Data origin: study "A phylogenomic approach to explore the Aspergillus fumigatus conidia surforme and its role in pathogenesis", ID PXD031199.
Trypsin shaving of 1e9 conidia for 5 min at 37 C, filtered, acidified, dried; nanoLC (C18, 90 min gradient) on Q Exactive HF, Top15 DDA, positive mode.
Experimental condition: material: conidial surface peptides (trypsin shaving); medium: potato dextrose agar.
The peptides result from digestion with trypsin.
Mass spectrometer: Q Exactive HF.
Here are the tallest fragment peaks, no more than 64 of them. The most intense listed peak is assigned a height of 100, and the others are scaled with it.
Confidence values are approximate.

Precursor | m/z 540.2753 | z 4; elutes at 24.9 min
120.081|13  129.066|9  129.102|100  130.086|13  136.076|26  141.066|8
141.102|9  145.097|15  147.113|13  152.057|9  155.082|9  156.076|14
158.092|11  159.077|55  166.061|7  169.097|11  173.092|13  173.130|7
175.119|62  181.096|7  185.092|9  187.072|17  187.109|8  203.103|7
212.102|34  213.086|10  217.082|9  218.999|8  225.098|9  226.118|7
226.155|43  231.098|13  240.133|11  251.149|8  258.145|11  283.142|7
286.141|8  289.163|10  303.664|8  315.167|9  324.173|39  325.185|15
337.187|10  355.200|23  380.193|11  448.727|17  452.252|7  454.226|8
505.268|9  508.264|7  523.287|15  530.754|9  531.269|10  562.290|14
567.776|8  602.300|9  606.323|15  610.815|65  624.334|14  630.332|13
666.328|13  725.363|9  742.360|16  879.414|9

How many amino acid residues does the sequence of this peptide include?
It has 19 residues.

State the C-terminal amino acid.
Arginine (R).

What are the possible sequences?
DAPKEPATQPNLHENNARR, 99%

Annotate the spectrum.
ion	m/z
y1 +R	175.119
y6++	380.193
y7++ +H	448.727
y8++ +L	505.268
y9++ +N	562.290
y10++ +P	610.815
y12++ +TQ	725.363
b2 +DA	187.072
y1-NH3	158.092
y6-NH3	742.360
y7-NH3	879.414
y10-NH3++	602.300
y11-NH3++	666.328
a2	159.077
internal PNL	325.185
internal PKE-H2O	337.187
internal PKE	355.200
internal PKEP	452.252
internal PKEPA	523.287
internal PKEPAT	624.334

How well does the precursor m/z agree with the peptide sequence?
A theoretical m/z of 540.2742 puts the error at +2.1 ppm.

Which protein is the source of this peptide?
Uncharacterized protein C16A3.08c (ALT_1696, A0AAN4PGT7, Aspergillus lentulus), residues 43 to 61 (other genes whose proteins hold it: 2).

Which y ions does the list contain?
y1, y6, y7, y8, y9, y10 and y12.

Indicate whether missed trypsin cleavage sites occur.
Total missed: 2 (after K4 and R18).